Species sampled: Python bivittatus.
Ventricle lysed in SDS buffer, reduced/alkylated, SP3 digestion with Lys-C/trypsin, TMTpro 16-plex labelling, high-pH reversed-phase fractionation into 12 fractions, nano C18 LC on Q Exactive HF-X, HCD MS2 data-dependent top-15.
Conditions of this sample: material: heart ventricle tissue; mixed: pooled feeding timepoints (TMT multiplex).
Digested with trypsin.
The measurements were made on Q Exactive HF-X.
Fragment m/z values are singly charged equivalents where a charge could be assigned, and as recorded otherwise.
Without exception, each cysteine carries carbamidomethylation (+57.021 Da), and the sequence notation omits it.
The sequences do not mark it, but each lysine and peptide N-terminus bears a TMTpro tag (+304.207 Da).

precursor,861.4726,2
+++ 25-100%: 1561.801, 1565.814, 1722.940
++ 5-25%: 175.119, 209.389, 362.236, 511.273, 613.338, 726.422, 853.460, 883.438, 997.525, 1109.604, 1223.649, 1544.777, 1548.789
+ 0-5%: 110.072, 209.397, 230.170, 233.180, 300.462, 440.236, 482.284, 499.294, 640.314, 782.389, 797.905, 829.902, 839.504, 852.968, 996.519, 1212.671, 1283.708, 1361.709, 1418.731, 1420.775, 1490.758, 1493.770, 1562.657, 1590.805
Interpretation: GHNIITAAEAHQR [very strong, 99%]
Mods: only the fixed ones
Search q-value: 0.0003
Protein's organism: Python bivittatus
Assigned peaks:
mz,ion
511.273,y4
1223.649,y11
613.338,b3
883.438,y8
1109.604,y10
175.119,y1
726.422,b4
362.236,b1
782.389,y7
996.519,y9
110.072,immonium H
499.294,b2
839.504,b5
640.314,y5
440.236,y3